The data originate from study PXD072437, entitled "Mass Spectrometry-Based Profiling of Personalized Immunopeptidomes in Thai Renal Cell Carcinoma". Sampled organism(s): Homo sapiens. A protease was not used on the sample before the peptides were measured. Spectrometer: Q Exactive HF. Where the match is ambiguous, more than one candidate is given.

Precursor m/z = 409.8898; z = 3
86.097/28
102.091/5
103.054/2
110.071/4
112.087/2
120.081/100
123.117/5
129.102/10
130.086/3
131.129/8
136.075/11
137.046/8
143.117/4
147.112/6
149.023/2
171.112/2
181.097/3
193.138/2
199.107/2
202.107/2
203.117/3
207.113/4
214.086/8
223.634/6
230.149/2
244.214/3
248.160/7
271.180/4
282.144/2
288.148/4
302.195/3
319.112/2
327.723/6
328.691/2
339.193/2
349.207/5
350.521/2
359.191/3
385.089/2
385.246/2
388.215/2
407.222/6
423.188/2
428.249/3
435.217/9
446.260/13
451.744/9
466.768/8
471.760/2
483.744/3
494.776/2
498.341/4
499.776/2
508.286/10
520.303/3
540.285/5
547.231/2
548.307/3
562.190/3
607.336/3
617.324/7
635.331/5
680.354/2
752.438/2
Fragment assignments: {"y1": 147.11, "y2": 248.16, "y3": 349.21, "y4": 446.26, "y4 2+": 223.63, "y6": 680.35, "b2": 288.15, "b3": 435.22, "b5": 635.33, "y1-H2O": 129.10, "y1-NH3": 130.09, "y2-H2O": 230.15, "y4-H2O": 428.25, "b5-H2O": 617.32, "a3": 407.22, "a5": 607.34, "internal PT-CO": 171.11, "internal PT-H2O": 181.10, "internal PT": 199.11, "L/I immonium": 86.10, "R-NH3 immonium": 112.09, "F immonium": 120.08}
Putative peptide: RMFLSFPTTK (99%)
Modified residues: none
Precursor mass error: -0.5 ppm
Backbone bonds with an ion: 8 of 9
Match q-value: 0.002
Observed mass: 1226.648 Da
Order taken from the database: R1-M2